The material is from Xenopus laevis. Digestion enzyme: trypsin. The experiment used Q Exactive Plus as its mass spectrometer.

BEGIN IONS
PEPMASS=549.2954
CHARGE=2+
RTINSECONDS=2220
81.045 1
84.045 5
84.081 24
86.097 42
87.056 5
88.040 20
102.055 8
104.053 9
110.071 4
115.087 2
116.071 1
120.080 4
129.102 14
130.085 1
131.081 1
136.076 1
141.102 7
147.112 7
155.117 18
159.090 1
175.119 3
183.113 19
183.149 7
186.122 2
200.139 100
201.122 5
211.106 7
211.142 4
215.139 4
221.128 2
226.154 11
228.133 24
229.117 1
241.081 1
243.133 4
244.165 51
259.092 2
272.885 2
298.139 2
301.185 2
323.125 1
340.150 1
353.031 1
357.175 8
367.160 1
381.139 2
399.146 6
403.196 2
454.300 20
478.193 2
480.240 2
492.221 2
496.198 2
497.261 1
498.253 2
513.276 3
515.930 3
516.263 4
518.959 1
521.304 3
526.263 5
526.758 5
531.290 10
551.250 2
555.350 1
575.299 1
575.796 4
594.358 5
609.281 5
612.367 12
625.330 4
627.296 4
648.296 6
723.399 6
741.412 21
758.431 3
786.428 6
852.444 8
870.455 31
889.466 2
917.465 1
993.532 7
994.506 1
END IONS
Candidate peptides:
1. NLEEGTPLPK (very high)
Theoretical neutral mass: 1096.5764 Da
Matched intensity: 67%
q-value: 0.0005
Observed mass: 1096.576 Da
Order taken from the database: N1-L2, P7-L8
What each peak is: imm E-H2O 84.045, imm K-NH3 84.081, imm L/I 86.097, a1 87.056, imm E 102.055, y1-H2O 129.102, y1-NH3 130.085, y1 147.112, PL-CO internal 183.149, a2 200.139, b2-NH3 211.106, PL internal 211.142, LE-CO internal 215.139, y2-H2O 226.154, b2 228.133, EE-H2O internal 241.081, LE internal 243.133, y2 244.165, EE internal 259.092, b3-NH3 340.150, b3 357.175, y4 454.300, y5 555.350, y6-H2O 594.358, y6 612.367, y7-H2O 723.399, y7 741.412, y8-H2O 852.444, y8 870.455